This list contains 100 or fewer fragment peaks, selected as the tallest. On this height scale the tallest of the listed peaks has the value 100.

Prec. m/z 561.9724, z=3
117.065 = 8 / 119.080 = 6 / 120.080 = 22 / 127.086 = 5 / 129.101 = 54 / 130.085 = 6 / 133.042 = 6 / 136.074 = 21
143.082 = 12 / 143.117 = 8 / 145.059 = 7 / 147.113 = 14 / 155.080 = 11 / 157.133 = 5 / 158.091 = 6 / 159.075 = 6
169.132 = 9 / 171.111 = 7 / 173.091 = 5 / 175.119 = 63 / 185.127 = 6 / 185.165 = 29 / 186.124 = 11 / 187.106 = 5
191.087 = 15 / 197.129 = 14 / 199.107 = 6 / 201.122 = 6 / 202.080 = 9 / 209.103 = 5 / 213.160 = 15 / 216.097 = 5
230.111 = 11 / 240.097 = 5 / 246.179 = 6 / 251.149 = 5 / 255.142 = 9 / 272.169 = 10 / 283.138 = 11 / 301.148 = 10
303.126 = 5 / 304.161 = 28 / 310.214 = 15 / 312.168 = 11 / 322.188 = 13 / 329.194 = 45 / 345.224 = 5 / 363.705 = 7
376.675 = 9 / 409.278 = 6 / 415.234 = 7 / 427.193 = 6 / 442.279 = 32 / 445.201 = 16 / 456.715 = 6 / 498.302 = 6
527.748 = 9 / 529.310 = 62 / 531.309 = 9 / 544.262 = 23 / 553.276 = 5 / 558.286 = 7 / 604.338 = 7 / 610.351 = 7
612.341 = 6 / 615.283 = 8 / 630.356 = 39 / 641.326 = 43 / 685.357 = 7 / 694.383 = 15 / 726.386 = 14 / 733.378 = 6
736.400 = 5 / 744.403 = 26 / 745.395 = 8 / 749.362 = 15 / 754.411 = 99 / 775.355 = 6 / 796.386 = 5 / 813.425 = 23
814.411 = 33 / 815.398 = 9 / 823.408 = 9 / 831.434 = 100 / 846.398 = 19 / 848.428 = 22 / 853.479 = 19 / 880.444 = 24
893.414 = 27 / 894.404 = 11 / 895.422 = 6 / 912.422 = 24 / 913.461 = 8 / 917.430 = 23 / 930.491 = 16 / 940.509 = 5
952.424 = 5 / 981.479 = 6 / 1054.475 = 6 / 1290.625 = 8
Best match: GSDGKPVLVSNTSIGPR - 0.99
Mods: none
Formula: C71H122N22O25
Calculated monoisotopic mass: 1682.8951 Da
Cleavages seen: 12 of 16
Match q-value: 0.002
From protein: V8-like Glu-specific endopeptidase (SRIMR7_10225, A0ABY3YWU0)
Residues: 351-367
Organism: Streptomyces rimosus
Precursor neutral mass: 1682.895 Da
Residues whose order the peaks leave open: G1-S2, D3-K5, P6-V7
Fragment assignments:
m/z 175.119: y1 +R
m/z 272.169: y2 +P
m/z 329.194: y3 +G
m/z 442.279: y4 +I
m/z 529.310: y5 +S
m/z 630.356: y6 +T
m/z 744.403: y7 +N
m/z 831.434: y8 +S
m/z 930.491: y9 +V
m/z 145.059: b2 +GS
m/z 445.201: b5 +DGK
m/z 641.326: b7 +PV
m/z 754.411: b8 +L
m/z 853.479: b9 +V
m/z 940.509: b10 +S
m/z 158.091: y1-NH3
m/z 255.142: y2-NH3
m/z 312.168: y3-NH3
m/z 612.341: y6-H2O
m/z 726.386: y7-H2O
m/z 363.705: y7-H2O(2+)
m/z 813.425: y8-H2O
m/z 814.411: y8-NH3
m/z 427.193: b5-H2O
m/z 736.400: b8-H2O
m/z 117.065: a2
m/z 127.086: int. GP-CO
m/z 143.117: int. IG-CO
m/z 155.080: int. GP
m/z 169.132: int. PV-CO
m/z 171.111: int. IG
m/z 185.165: int. VL-CO
m/z 186.124: int. GK
m/z 187.106: int. VS
m/z 197.129: int. PV
m/z 201.122: int. SI
m/z 202.080: int. SN
m/z 213.160: int. VL
m/z 216.097: int. NT
m/z 310.214: int. PVL

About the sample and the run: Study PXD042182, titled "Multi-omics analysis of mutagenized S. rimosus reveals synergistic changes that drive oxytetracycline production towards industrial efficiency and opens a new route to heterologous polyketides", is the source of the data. Biological source: Streptomyces rimosus subsp. rimosus. Experimental condition: material: cells. For digestion, trypsin was used. The mass spectrometer used for acquisition was Q Exactive HF. Processing: isotope clusters collapsed and converted to charge 1; other peaks left as measured.